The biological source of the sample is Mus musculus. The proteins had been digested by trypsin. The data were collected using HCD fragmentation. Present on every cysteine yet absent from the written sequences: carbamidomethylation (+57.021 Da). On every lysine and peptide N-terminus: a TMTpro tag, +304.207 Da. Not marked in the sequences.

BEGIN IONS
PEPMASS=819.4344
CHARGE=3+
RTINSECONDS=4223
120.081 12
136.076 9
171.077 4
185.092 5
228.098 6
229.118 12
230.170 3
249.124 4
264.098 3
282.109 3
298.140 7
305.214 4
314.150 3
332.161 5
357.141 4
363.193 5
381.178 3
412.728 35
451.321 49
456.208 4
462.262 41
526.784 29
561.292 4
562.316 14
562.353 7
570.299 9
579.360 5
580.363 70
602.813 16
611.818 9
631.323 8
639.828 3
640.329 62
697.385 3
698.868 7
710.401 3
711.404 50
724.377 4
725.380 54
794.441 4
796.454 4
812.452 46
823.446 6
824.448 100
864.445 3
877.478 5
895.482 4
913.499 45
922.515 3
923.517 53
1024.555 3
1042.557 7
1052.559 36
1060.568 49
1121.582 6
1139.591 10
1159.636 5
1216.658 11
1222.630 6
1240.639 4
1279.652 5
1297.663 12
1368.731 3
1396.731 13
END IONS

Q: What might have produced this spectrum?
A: GAEYVVESTGVFTTMEK
Assignment confidence: 99%

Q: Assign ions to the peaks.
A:
mz,ion
120.081,immonium F
136.076,immonium Y
229.118,internal-VE
249.124,internal-FT
305.214,tag ion
451.321,y1
562.316,b3
562.353,y2-H2O
580.363,y2
697.385,a4
711.404,y3
725.380,b4
794.441,y4-H2O
796.454,a5
812.452,y4
824.448,b5
895.482,y5-H2O
913.499,y5
923.517,b6
1042.557,y6-H2O
1052.559,b7
1060.568,y6
1121.582,b8-H2O
1139.591,b8
1159.636,y7
1216.658,y8
1222.630,b9-H2O
1240.639,b9
1279.652,b10-H2O
1297.663,b10
1368.731,a11
1396.731,b11

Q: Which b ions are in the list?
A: b3, b4, b5, b6, b7, b8, b9, b10 and b11.

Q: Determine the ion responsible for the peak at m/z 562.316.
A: Assignment for m/z 562.316: b3, i.e. the first 3 residues (GAE), charge 1+.